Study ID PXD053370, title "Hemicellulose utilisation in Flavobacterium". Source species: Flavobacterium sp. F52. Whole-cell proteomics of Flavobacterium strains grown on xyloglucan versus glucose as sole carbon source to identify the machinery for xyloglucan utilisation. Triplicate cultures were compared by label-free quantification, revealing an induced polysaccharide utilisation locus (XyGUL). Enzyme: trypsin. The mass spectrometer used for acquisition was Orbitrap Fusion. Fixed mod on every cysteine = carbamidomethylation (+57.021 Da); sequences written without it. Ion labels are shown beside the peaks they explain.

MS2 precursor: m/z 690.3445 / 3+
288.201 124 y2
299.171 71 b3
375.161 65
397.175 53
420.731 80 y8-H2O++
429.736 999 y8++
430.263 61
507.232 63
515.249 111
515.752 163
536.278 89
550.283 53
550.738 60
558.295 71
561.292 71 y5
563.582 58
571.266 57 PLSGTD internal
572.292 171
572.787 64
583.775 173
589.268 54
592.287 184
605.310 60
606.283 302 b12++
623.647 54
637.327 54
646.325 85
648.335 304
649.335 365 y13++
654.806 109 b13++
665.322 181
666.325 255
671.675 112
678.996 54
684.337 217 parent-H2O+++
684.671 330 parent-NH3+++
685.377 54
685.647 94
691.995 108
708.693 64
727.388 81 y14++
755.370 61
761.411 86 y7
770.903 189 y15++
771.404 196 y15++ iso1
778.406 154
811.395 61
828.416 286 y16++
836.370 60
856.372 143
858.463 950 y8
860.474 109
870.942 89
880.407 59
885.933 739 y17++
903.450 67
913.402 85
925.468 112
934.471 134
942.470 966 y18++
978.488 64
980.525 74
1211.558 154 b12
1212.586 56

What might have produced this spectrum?
GQLDDSRPGN(deam)GIPLSGTDLR, strong

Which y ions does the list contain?
y2, y5, y7, y8, y13, y14, y15, y16, y17 and y18.

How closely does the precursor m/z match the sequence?
The mass error is -3.3 ppm, as the calculated m/z is 690.3468.

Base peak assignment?
What appears at m/z 429.736 is y8++, namely the last 8 residues (PLSGTDLR), charge 2+.

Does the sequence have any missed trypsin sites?
No missed sites.